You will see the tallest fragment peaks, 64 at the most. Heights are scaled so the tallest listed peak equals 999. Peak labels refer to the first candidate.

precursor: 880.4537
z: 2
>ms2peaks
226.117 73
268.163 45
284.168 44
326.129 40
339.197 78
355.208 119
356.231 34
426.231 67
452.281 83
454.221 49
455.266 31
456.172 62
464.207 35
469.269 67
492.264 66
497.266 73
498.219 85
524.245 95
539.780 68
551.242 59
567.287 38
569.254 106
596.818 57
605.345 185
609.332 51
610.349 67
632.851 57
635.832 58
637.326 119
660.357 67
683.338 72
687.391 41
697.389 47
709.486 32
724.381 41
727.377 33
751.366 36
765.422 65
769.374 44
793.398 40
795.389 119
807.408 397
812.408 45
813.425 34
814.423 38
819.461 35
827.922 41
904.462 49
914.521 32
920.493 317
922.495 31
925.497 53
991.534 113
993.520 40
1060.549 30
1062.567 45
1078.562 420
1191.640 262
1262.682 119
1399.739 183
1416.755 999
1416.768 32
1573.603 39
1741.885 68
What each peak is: 1416.76 -> y14, 1078.56 -> y10, 807.41 -> y7, 920.49 -> y8, 1191.64 -> y11, 605.35 -> y5, 1399.74 -> y14-NH3, 355.21 -> y3, 1262.68 -> y12, 991.53 -> y9, 569.25 -> b6, 498.22 -> b5, 226.12 -> internal PGA, 497.27 -> internal PGALSA, 539.78 -> y10++, 426.23 -> internal PGALS, 660.36 -> y13++, 492.26 -> y4, 765.42 -> y15++, 551.24 -> b6-H2O, 268.16 -> internal LPG, 769.37 -> b8, 284.17 -> y2, 326.13 -> b3-H2O, 814.42 -> y16-NH3++, 751.37 -> b8-H2O, 1060.55 -> y10-H2O
Top hit: DDLPGALSALSDLHAHK
Match confidence: 0.99
Competing matches: none close
Chemical formula: C76H122N22O26 | Monoisotopic mass: 1758.8901 Da | Error: +1.6 ppm | Matched intensity: 68% | Bond coverage: 13 of 16 | Termini: one end was not made by the enzyme

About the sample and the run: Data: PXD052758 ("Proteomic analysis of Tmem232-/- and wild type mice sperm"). Source organism: Mus musculus. Proteolysis: trypsin. Spectra from timsTOF Pro. Note that fragments of known charge are reported as if singly charged.